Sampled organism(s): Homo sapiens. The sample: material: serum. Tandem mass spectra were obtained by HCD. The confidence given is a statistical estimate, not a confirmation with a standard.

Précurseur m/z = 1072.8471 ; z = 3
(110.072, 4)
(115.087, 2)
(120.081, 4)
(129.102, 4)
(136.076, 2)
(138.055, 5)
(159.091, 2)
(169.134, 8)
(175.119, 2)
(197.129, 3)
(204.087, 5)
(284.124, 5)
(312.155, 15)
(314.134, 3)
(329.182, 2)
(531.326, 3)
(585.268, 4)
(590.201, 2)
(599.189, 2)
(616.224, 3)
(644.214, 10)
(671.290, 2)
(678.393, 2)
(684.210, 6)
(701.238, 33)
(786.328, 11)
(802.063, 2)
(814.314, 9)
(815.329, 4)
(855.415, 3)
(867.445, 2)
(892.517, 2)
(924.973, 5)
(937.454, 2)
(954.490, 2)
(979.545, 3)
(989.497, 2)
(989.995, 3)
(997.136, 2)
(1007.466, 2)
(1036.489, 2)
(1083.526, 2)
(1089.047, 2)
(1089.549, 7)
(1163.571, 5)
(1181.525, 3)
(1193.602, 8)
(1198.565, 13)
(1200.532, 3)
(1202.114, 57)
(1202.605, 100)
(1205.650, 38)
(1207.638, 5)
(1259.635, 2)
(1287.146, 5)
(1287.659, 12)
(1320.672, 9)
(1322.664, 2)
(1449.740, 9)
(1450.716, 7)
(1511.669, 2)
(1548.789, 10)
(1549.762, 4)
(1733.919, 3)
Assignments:
- 175.119: y1 +R
- 531.326: y5
- 678.393: y6 +F
- 892.517: y8 +TL
- 979.545: y9 +S
- 1205.650: y11 +PE
- 1320.672: y12 +D
- 1449.740: y13 +E
- 1548.789: y14 +V
- 1733.919: y16 +GK
- 867.445: y16^2
- 924.973: y17^2 +N[Deamidated]
- 989.497: y18^2 +E
- 1089.549: y20^2 +SI
- 1202.605: y22^2 +PE
- 1287.659: y24^2 +GI
- 1193.602: y22-H2O^2
- 169.134: int PV-CO
- 197.129: int PV
- 312.155: int PVD
- 314.134: int PES
- 671.290: int PESIEN[Deamidated]
- 120.081: immonium F
- 989.995: y18^2 13C
Peptide candidates:
1. [Carbamyl]-QPVDC[Carbamidomethyl]GIPESIEN[Deamidated]GKVEDPESTLFGSVIR - 99%
Error: -3.0 ppm; Matched intensity: 51%; Source protein: Complement C1s subcomponent (C1S, P09871); Location: 355-383; Taxon: Homo sapiens